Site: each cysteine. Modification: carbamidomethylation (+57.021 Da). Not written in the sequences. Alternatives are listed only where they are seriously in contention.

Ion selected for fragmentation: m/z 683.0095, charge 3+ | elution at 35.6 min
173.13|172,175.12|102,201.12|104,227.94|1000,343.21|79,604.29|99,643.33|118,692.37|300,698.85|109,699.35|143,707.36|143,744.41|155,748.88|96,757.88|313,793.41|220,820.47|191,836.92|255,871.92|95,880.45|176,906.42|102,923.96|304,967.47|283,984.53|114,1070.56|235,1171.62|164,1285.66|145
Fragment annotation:
173.13 a2
175.12 y1
201.12 b2
643.33 y11 2+
692.37 y6
698.85 y12-NH3 2+
707.36 y12 2+
748.88 y13-H2O 2+
757.88 y13 2+
793.41 y14 2+
820.47 y7
836.92 y15 2+
871.92 y16-NH3 2+
880.45 y16 2+
923.96 y17 2+
967.47 y18 2+
1070.56 y9
1171.62 y10
1285.66 y11
Top candidate: LSSSSATQNTSYKGLEAFR (very strong, 99%)
PTMs: none; Chemical formula: C87H139N25O32; Calculated mass: 2046.0018 Da; Precursor error: +2.4 ppm; Matched intensity: 68%; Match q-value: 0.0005; Species: Heterocephalus glaber; Cleavage: one end was not made by the enzyme; Order not fixed by the main ion series: S11-Y12, G14-F18

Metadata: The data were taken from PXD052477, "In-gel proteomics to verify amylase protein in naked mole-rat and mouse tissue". The study covers Mus musculus and Heterocephalus glaber. Experimental condition: extract: in-gel tryptic digest. Digested with trypsin. Spectra from Orbitrap Exploris 480, fragmentation method HCD.